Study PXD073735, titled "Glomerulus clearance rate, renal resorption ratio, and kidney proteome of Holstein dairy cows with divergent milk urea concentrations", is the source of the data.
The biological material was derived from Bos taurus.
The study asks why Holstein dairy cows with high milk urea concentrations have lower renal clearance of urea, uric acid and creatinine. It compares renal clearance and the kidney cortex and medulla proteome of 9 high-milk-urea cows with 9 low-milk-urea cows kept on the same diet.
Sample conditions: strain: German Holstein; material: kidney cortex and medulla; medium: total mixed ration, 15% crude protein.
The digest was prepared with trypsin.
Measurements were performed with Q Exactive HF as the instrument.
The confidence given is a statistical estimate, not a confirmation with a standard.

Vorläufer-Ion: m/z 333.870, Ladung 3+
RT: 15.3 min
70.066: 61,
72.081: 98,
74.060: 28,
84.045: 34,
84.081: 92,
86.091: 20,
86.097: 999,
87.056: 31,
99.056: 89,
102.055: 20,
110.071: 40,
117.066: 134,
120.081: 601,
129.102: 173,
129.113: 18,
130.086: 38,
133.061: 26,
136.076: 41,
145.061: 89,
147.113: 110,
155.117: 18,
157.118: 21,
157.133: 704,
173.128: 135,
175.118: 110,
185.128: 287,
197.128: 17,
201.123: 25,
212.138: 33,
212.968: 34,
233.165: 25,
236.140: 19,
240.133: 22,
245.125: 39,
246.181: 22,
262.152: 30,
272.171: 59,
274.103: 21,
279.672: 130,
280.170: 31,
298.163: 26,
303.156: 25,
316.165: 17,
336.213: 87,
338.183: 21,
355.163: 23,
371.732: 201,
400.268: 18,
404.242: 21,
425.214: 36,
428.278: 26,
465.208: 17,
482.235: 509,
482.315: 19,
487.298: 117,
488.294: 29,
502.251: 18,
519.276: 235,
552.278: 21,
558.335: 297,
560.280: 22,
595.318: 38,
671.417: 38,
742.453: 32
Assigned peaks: 175.118 = y1 +R, 272.171 = y2 +P, 400.268 = y3 +K, 487.298 = y4 +S, 558.335 = y5 +A, 279.672 = y5²⁺, 671.417 = y6 +I, 336.213 = y6²⁺, 742.453 = y7 +A, 371.732 = y7²⁺, 428.278 = y8²⁺ +I, 145.061 = b2 +GS, 240.133 = b3-H2O, 404.242 = b9-H2O²⁺, 117.066 = a2, 70.066 = imm. P, 84.081 = imm. K-NH3, 86.097 = imm. L/I, 129.113 = imm. R
Suggested sequence: GSIAIASKPR 0.99
Modified residues: none | Molecular formula: C43H78N14O13 | Explained intensity: 40% | Backbone bonds with an ion: 8 of 9 | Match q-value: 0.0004 | Protein: Succinyl-CoA:3-ketoacid-coenzyme A transferase (OXCT1, A0A3Q1LIX4) | Residues: 178-187 | Cleavage: one end was not made by the enzyme